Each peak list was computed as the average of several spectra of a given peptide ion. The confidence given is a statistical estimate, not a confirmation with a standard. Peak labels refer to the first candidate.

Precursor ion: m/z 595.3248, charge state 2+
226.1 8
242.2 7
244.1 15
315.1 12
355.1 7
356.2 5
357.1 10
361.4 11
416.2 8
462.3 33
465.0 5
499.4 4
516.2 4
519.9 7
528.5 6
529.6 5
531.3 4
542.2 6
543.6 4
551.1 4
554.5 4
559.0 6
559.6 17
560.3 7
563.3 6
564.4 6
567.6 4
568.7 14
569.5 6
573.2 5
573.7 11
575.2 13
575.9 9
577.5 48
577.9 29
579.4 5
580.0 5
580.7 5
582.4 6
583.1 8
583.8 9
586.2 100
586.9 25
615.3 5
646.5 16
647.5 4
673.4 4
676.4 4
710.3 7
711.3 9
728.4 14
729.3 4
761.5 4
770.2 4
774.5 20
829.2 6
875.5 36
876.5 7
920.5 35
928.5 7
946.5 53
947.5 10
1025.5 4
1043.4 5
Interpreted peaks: [(361.4, "y3 +TLK"), (462.3, "y4 +T"), (646.5, "y6 +AI"), (774.5, "y7 +Q"), (875.5, "y8 +T"), (946.5, "y9 +A"), (244.1, "b2 +NE"), (315.1, "b3 +A"), (416.2, "b4 +T"), (615.3, "b6 +QA"), (728.4, "b7 +I"), (242.2, "y2-H2O"), (928.5, "y9-H2O"), (226.1, "b2-H2O"), (710.3, "b7-H2O"), (711.3, "b7-NH3"), (1025.5, "b10-H2O"), (516.2, "a5"), (586.2, "p-H2O 2+"), (647.5, "y6 M+1"), (729.3, "b7 M+1"), (876.5, "y8 M+1"), (947.5, "y9 M+1")]
Suggested sequence: NEATQAITTLK (prob. 0.99)
PTMs: none
Chemical formula: C50H88N14O19
Monoisotopic mass: 1188.6350 Da
Explained intensity: 51%
Bonds covered: 7 of 10
From protein: Uncharacterized protein C4F10.09c (SPAC4F10.09c, O36021)

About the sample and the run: Organism(s): Schizosaccharomyces pombe. The spectra were recorded with CID fragmentation. Expect fragment mass errors of up to 0.5 m/z.